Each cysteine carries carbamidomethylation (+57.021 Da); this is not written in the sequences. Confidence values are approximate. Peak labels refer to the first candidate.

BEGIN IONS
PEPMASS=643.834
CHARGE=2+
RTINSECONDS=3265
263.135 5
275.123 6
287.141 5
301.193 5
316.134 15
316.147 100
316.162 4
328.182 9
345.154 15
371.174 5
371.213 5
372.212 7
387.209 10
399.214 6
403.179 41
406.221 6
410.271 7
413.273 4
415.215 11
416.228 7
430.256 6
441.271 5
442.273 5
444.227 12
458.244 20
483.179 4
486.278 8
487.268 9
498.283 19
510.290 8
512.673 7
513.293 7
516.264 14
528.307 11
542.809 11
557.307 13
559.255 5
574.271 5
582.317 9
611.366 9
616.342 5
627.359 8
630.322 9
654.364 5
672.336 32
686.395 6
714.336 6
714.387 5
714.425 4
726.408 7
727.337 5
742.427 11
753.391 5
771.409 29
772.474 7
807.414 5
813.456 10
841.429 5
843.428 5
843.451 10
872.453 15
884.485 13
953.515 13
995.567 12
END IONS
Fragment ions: y_3 (316.15), y_4 (403.18), y_5 (516.26), y_8 (843.45), b_4 (345.15), b_5 (444.23), b_6 (557.31), b_7 (672.34), b_8 (771.41), b_9 (884.49), b_8-18 (753.39), b_10-18 (953.52), a_5 (416.23), VLD internal (328.18), DVLS internal (415.22), LDVL internal (441.27)
Suggested sequence: AAMAVLDVLSPAE
Probability: 99%
Molecular formula: C56H95N13O19S
Intensity explained: 47%
Bonds covered: 7 of 12
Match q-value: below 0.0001
From protein: Holliday junction branch migration complex subunit RuvA (ruvA, B8H455)
Species: Caulobacter vibrioides
Measured neutral mass: 1285.653 Da
Peptide ends: one end was not made by the enzyme
Order taken from the database: A1-A4, P11-E13

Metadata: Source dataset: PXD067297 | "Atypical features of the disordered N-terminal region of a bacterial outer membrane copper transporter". Taxon: Caulobacter vibrioides NA1000. The sample: strain: NA1000; medium: PYE. Enzyme: trypsin. Data were collected on timsTOF Pro.